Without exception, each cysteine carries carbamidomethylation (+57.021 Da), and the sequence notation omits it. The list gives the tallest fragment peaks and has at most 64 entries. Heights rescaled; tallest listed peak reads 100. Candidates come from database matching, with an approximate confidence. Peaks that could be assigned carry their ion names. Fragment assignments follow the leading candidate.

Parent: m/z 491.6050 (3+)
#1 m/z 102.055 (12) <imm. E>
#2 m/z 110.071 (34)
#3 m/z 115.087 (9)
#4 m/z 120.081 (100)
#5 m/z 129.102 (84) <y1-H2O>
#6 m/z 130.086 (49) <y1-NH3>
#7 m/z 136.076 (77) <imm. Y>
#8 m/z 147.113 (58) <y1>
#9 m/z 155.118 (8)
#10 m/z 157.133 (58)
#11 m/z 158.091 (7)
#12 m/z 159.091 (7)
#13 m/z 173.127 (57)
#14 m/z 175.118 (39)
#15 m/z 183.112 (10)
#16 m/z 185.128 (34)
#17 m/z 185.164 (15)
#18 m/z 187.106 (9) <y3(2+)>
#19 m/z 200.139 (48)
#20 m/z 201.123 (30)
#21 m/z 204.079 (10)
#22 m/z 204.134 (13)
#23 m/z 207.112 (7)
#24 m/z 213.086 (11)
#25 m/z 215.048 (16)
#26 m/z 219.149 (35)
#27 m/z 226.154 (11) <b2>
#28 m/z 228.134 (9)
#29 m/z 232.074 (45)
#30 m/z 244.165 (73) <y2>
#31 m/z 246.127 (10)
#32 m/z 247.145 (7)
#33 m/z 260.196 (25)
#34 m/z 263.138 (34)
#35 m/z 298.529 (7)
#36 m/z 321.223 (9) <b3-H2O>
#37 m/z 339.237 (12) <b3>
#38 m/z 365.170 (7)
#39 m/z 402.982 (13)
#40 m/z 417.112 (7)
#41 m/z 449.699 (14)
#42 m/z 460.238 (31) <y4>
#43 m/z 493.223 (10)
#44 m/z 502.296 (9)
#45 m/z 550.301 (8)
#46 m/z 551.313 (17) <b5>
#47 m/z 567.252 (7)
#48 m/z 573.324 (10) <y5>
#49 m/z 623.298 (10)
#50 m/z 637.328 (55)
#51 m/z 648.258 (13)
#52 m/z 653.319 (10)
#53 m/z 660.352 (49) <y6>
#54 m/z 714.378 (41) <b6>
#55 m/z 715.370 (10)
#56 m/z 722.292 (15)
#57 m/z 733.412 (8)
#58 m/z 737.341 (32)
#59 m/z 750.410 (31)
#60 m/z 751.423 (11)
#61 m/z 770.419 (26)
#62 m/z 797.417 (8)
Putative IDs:
1. KPLPDYVSISEPK | high
Mods: none; Calculated monoisotopic mass: 1471.7922 Da; Precursor error: +0.6 ppm; Explained intensity: 36%; Bond coverage: 10 of 12; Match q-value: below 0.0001; Protein match: 30S ribosomal protein S3, chloroplastic (TRIADDRAFT_38207, B3S7B3); Position in protein: 203-215; Measured neutral mass: 1471.793 Da

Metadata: The sample was taken from Trichoplax sp. H2. The peptides result from digestion with trypsin. For these measurements the instrument was Q Exactive and fragmentation was done by HCD.